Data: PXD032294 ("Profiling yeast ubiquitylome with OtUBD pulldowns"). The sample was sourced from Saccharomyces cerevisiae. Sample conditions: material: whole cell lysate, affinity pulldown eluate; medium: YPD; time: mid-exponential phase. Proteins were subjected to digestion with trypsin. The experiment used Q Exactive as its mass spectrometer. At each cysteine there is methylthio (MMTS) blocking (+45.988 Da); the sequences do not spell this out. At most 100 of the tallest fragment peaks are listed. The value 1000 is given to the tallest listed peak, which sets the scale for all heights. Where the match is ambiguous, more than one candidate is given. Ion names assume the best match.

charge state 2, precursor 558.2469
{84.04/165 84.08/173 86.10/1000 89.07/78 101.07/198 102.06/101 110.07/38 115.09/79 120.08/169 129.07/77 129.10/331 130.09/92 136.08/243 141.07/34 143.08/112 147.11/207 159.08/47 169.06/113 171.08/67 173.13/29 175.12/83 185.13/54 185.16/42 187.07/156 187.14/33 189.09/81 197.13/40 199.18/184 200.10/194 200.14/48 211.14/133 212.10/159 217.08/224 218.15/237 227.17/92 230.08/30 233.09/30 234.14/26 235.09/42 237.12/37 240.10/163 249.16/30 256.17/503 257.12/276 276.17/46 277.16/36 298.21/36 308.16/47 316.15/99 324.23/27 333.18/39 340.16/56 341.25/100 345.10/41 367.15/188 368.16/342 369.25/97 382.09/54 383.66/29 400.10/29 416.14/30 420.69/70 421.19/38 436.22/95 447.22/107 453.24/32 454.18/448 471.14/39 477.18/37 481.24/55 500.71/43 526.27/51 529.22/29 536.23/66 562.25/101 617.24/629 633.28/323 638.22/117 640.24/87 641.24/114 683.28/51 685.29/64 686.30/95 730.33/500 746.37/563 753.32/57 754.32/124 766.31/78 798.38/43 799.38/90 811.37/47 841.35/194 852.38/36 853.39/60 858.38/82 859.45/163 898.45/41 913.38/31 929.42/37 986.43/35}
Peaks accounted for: y1 147.11 | y2 218.15 | y3 367.15 | y4 454.18 | y5 617.24 | y6 730.33 | y7 858.38 | y8 929.42 | y9 986.43 | b2 187.07 | y1-H2O 129.10 | y1-NH3 130.09 | y2-H2O 200.14 | y7-NH3 841.35 | y7-H2O^2 420.69 | b2-H2O 169.06 | b3-H2O 240.10 | b4-H2O 368.16 | b5-H2O 481.24 | a1 102.06 | a2 159.08 | GA internal 129.07 | AQ internal 200.10 | LY-CO internal 249.16 | GAQ internal 257.12 | LY internal 277.16 | YSC-H2O internal 382.09 | YSC internal 400.10 | YSCA internal 471.14 | imm E-H2O 84.04 | imm K-NH3 84.08 | imm L/I 86.10 | imm Q 101.07 | imm Y 136.08
Assignment: EGAQLYSCAK [confident]
Modified residues: only the fixed ones; Theoretical neutral mass: 1114.4787 Da; Mass error: +0.5 ppm; Share of listed intensity explained: 53%; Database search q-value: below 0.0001; From protein: Transcriptional regulator MET31 (MET31, Q03081); Species: Saccharomyces cerevisiae; Measured neutral mass: 1114.479 Da
Probably co-isolated: AALILADNDAK (2+, m/z 557.81): b2 143.08 | b3 256.17 | y3 333.18 | b4 369.25 | y4 447.22 | y5 562.25 | y6 633.28 | y7 746.37 | y8 859.45